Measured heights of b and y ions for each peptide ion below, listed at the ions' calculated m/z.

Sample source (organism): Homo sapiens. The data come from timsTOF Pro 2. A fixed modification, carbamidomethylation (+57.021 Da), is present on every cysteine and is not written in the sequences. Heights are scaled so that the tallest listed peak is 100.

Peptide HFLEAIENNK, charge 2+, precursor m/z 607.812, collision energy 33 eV
261.156 ... 26 "y2"
285.135 ... 85 "b2"
375.199 ... 52 "y3"
398.219 ... 43 "b3"
504.241 ... 51 "y4"
527.261 ... 30 "b4"
598.298 ... 100 "b5"
617.325 ... 32 "y5"
688.362 ... 39 "y6"
711.382 ... 45 "b6"
817.405 ... 25 "y7"
840.425 ... 22 "b7"
930.489 ... 46 "y8"
954.468 ... 32 "b8"
1068.511 ... 12 "b9"
1077.557 ... 39 "y9"

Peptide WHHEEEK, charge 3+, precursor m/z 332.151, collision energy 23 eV
276.155 ... 86 "y2"
295.627 ... 88 "b4++"
324.146 ... 57 "b2"
336.153 ... 100 "y5++"
404.683 ... 95 "y6++"
405.198 ... 54 "y3"
461.204 ... 65 "b3"
534.241 ... 15 "y4"
671.299 ... 77 "y5"

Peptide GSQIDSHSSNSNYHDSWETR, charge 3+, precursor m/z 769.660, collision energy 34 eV
273.119 ... 48 "b3"
276.167 ... 100 "y2"
405.209 ... 27 "y3"
501.230 ... 31 "b5"
507.218 ... 40 "b10++"
591.289 ... 48 "y4"
604.260 ... 68 "y9++"
607.755 ... 22 "b12++"
678.321 ... 14 "y5"
725.321 ... 36 "b7"
748.313 ... 34 "y12++"
757.816 ... 43 "b14++"
791.829 ... 22 "y13++"
793.348 ... 31 "y6"
812.353 ... 28 "b8"
815.330 ... 52 "b15++"
903.875 ... 26 "y15++"
930.406 ... 26 "y7"
961.388 ... 47 "y16++"
1016.407 ... 32 "b18++"
1017.930 ... 31 "y17++"
1066.931 ... 50 "b19++"
1093.470 ... 24 "y8"
1207.513 ... 13 "y9"
1495.620 ... 12 "y12"

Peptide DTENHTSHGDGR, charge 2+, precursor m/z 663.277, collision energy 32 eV
232.140 ... 96 "y2"
404.189 ... 100 "y4"
628.280 ... 100 "y6"
698.274 ... 42 "b6"
729.327 ... 49 "y7"
1094.413 ... 42 "b10"

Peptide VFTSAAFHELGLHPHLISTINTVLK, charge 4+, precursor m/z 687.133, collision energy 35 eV
359.265 ... 45 "y3"
574.356 ... 15 "y5"
668.403 ... 100 "y12++"
687.440 ... 17 "y6"
736.933 ... 85 "y13++"
1101.688 ... 38 "y10"

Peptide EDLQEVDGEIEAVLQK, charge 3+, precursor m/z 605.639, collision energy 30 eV
275.171 ... 100 "y2"
388.255 ... 43 "y3"
486.219 ... 73 "b4"
487.324 ... 33 "y4"
558.361 ... 19 "y5"
615.262 ... 32 "b5"
687.404 ... 100 "y6"
800.488 ... 15 "y7"
886.379 ... 15 "b8"
986.552 ... 29 "y9"
1015.421 ... 51 "b9"

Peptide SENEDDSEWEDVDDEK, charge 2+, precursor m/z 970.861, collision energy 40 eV
217.082 ... 36 "b2"
276.155 ... 37 "y2"
331.125 ... 36 "b3"
391.182 ... 18 "y3"
460.167 ... 36 "b4"
506.209 ... 100 "y4"
575.194 ... 43 "b5"
605.278 ... 13 "y5"
690.221 ... 8 "b6"
720.305 ... 29 "y6"
777.253 ... 13 "b7"
849.347 ... 16 "y7"
906.296 ... 31 "b8"
1035.427 ... 31 "y8"
1251.501 ... 18 "y10"
1336.445 ... 6 "b11"
1366.528 ... 16 "y11"
1435.513 ... 15 "b12"
1481.555 ... 15 "y12"

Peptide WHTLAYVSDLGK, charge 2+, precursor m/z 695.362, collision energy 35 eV
204.134 ... 27 "y2"
317.218 ... 43 "y3"
324.146 ... 100 "b2"
425.193 ... 34 "b3"
432.245 ... 22 "y4"
519.277 ... 27 "y5"
538.277 ... 23 "b4"
609.314 ... 23 "b5"
618.346 ... 13 "y6"
772.378 ... 12 "b6"
781.409 ... 11 "y7"
852.446 ... 13 "y8"
871.446 ... 14 "b7"
965.530 ... 19 "y9"
1066.578 ... 7 "y10"
1073.505 ... 21 "b9"
1186.589 ... 5 "b10"

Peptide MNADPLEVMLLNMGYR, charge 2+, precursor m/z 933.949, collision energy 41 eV
432.155 ... 75 "b4"
640.287 ... 58 "y5"
642.292 ... 72 "b6"
771.334 ... 100 "b7"
866.455 ... 97 "y7"

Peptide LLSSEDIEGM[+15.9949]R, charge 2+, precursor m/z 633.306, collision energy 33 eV
227.175 ... 53 "b2"
314.207 ... 83 "b3"
322.154 ... 35 "y2"
379.176 ... 39 "y3"
401.239 ... 44 "b4"
508.218 ... 39 "y4"
530.282 ... 41 "b5"
621.302 ... 44 "y5"
645.309 ... 100 "b6"
736.329 ... 59 "y6"
865.372 ... 38 "y7"
887.436 ... 15 "b8"
952.404 ... 35 "y8"
1039.436 ... 76 "y9"

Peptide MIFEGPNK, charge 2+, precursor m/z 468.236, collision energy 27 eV
245.132 ... 43 "b2"
261.156 ... 46 "y2"
358.208 ... 22 "y3"
415.230 ... 44 "y4"
521.243 ... 16 "b4"
544.273 ... 50 "y5"
675.317 ... 32 "b6"
691.341 ... 100 "y6"
804.425 ... 18 "y7"

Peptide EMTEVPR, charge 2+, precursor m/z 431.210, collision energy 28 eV
272.172 ... 73 "y2"
371.240 ... 76 "y3"
500.283 ... 31 "y4"
601.330 ... 100 "y5"
732.371 ... 38 "y6"

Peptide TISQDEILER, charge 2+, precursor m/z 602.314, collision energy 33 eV
302.171 ... 67 "b3"
304.162 ... 36 "y2"
417.246 ... 100 "y3"
430.230 ... 39 "b4"
530.330 ... 95 "y4"
545.257 ... 80 "b5"
659.372 ... 73 "y5"
674.299 ... 58 "b6"
774.399 ... 39 "y6"
900.467 ... 17 "b8"
902.458 ... 69 "y7"
989.490 ... 61 "y8"
1102.574 ... 19 "y9"